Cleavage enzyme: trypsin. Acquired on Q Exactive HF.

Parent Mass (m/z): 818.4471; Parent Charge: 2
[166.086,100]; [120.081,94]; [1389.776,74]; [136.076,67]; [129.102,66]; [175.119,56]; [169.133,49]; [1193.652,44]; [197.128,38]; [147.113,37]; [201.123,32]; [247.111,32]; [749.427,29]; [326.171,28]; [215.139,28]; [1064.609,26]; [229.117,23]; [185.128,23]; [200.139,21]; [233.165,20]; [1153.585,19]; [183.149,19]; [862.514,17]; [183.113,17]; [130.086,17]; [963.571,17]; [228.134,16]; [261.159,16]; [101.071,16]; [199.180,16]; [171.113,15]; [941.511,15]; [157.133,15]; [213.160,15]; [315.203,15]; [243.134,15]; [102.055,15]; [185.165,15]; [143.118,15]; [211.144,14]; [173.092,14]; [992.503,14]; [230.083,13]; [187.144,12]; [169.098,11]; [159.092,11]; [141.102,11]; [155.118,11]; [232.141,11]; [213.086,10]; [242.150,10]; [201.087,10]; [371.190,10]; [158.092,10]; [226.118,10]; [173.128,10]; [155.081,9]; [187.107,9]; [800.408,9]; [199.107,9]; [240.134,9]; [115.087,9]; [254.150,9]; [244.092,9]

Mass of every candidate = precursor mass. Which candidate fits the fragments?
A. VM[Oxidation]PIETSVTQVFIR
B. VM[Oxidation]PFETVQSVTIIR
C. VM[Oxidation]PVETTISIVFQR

Answer: C, VM[Oxidation]PVETTISIVFQR.

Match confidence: 99%
Peaks accounted for: y1+ +R 175.119; y6+ 749.427; y7+ +I 862.514; y8+ +T 963.571; y9+ +T 1064.609; y10+ +E 1193.652; y12+ +PV 1389.776; b2+ +VM[Oxidation] 247.111; y1-NH3+ 158.092; b2-CH4SO+ 183.113; internal-PVE 326.171; Imm-Q 101.071; Imm-E 102.055; Imm-F 120.081